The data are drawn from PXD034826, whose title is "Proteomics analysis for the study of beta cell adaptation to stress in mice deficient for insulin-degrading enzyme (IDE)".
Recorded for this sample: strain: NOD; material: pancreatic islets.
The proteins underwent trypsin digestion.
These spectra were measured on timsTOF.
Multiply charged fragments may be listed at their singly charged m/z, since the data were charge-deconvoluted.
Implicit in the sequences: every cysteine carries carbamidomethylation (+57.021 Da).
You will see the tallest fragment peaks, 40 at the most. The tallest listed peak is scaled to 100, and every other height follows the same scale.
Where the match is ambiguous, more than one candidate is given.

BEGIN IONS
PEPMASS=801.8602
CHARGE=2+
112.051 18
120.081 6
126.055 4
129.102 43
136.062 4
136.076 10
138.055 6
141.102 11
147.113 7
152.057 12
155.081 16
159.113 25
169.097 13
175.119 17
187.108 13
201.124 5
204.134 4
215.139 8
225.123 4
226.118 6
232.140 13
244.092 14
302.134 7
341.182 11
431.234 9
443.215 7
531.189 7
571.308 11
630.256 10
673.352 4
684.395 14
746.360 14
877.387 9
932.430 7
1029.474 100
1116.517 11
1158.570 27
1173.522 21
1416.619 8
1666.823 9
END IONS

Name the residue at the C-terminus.
Arginine, written R.

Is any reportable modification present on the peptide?
Modifications to report: none.

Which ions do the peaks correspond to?
175.119: y1+ +R
232.140: y2+ +G
431.234: y4+ +AQ
746.360: y6+ +WE
932.430: y8+ +GE
1029.474: y9+ +P
1116.517: y10+ +S
1173.522: y11+ +G
1416.619: y13+ +DQ
187.108: b2+ +SV
302.134: b3+ +D
169.097: b2-H2O+
159.113: a2+
155.081: internal-PG
244.092: internal-DQ

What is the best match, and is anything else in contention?
SVDQGSPGEWEAQGR
Posterior probability: 99%
Runners-up: none found

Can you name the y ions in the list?
y1, y2, y4, y6, y8, y9, y10, y11 and y13.

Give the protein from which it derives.
Sulfhydryl oxidase 2 (Qsox2, Q3TMX7), residues 566 to 580.

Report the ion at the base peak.
You are looking at y9+ at m/z 1029.474, which corresponds to the last 9 residues (PGEWEAQGR), charge 1+.